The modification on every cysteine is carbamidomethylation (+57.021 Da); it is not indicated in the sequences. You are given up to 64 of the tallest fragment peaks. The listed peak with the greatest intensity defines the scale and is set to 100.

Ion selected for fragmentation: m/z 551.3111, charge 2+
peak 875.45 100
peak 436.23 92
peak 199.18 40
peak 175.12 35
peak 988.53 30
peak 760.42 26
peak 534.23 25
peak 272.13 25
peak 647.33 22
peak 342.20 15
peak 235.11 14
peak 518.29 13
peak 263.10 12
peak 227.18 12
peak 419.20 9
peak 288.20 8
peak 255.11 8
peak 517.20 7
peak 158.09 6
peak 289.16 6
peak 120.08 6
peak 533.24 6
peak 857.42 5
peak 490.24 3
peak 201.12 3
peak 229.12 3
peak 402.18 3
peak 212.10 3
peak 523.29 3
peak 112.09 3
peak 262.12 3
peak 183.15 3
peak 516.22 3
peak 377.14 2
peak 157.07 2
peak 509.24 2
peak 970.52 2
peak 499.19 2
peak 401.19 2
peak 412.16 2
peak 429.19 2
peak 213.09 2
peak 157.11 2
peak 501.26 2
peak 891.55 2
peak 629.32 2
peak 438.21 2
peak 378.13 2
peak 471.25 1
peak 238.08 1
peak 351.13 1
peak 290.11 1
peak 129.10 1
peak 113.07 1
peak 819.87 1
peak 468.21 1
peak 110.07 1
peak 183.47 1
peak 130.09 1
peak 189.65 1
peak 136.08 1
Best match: ILDLETELR
Certainty: firm, 99%
PTMs: none; Molecular formula: C48H84N12O17; Mass error: -0.1 ppm; Bond coverage: 7 of 8; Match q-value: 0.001; Neutral mass: 1100.608 Da; Residues whose order the peaks leave open: T6-E7
Peak assignments:
mz,ion
175.12,y1
288.20,y2
518.29,y4
647.33,y5
760.42,y6
875.45,y7
988.53,y8
227.18,b2
342.20,b3
157.11,y1-H2O
158.09,y1-NH3
629.32,y5-H2O
970.52,y8-H2O
199.18,a2
201.12,int LD-CO
229.12,int LD
471.25,int LDLE
112.09,imm. R-NH3

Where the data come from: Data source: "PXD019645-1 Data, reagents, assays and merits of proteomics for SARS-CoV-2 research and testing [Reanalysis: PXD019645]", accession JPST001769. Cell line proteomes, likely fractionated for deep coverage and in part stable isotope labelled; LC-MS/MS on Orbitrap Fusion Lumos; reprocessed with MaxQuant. The digestion used trypsin. Mass spectrometer used: Orbitrap Fusion Lumos.